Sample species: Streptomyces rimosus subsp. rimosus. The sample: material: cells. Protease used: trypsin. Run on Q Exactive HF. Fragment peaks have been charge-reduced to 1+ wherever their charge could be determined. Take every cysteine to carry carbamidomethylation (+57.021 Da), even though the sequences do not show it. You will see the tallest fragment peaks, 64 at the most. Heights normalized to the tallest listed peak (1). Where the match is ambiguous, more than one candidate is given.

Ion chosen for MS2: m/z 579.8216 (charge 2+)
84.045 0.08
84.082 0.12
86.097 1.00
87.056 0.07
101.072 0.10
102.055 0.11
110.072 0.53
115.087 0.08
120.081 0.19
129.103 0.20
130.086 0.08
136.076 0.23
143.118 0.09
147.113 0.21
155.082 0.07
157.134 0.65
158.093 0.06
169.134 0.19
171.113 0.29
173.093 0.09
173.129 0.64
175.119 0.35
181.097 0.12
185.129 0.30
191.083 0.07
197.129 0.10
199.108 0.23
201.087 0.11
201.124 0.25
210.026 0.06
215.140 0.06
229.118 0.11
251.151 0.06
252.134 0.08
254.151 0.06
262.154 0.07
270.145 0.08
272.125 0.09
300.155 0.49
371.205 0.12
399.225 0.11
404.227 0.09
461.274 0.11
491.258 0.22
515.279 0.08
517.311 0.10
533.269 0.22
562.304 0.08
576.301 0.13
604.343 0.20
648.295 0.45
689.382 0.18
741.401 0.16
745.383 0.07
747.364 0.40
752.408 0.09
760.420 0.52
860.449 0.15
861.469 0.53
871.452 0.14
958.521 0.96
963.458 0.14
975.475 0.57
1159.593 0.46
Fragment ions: 147.113 = y1 +K, 461.274 = y4 +NSL, 576.301 = y5 +D, 689.382 = y6 +I, 760.420 = y7 +A, 861.469 = y8 +T, 958.521 = y9 +P, 201.124 = b2 +SL, 399.225 = b4 +PT, 129.103 = y1-H2O, 130.086 = y1-NH3, 173.129 = a2, 252.134 = int(PTA-H2O), 270.145 = int(PTA), 300.155 = int(AID), 84.082 = immonium K-NH3, 86.097 = immonium L/I, 87.056 = immonium N
Interpretation: SLPTAIDNSLK 99%
Modified residues: none
Share of listed intensity explained: 41%
Source protein: Phosphoserine aminotransferase (serC2, A0ABY3Z034)
Residues: 232-242
Organism: Streptomyces rimosus
Neutral mass: 1157.629 Da
Termini: one end was not made by the enzyme